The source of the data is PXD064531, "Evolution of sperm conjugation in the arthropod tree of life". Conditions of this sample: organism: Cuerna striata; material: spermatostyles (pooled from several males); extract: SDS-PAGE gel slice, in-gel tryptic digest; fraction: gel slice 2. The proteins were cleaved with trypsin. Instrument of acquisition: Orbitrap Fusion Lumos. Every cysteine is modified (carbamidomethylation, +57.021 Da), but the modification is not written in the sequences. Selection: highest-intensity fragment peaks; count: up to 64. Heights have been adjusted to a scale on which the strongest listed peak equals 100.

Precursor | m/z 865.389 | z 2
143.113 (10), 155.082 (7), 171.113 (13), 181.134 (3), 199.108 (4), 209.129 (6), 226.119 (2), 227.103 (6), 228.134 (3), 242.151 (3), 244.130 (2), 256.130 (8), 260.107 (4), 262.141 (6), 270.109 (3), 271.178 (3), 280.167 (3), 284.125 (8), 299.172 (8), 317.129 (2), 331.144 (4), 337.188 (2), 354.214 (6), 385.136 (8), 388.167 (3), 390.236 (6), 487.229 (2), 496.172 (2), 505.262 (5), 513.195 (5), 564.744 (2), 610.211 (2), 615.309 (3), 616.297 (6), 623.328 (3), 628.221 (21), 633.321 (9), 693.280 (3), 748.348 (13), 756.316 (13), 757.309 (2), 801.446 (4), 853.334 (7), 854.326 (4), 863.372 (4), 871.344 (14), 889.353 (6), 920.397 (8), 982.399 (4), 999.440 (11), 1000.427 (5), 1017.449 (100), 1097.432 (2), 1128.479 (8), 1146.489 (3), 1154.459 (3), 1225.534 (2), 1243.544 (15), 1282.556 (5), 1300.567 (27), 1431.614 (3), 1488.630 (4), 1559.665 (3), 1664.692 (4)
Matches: {"AVAGMGPEPGDDQDKDK": "99%"}
PTMs: none
Elemental formula: C70H112N20O29S
Matched intensity: 74%
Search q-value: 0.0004
Cleavage: one end was not made by the enzyme
Order not fixed by the main ion series: A1-V2, D16-K17
Peak annotations:
y_9 1017.45
y_12 1300.57
int. PGDDQD 628.22
y_11 1243.54
y_6 748.35
b_2 171.11
y_9-H2O 999.44
y_5 633.32
y_8 920.40
b_4 299.17
int. PGDD 385.14
y_10-H2O 1128.48
int. GPE 284.13
int. GP 155.08
int. PE 227.10
y_2 262.14
y_5-NH3 616.30
y_3 390.24
y_4 505.26
y_9-NH3 1000.43
y_12-H2O 1282.56
int. PGDDQ 513.20
y_14 1488.63
y_7 863.37
int. AGM 260.11
int. PE-CO 199.11
y_10 1146.49
y_15 1559.67
y_13 1431.61
y_5-H2O 615.31
b_3 242.15
int. VAG 228.13
a_4 271.18
int. PGD 270.11
int. AGMG 317.13
y_10-H2O(2+) 564.74
y_2-H2O 244.13
b_6 487.23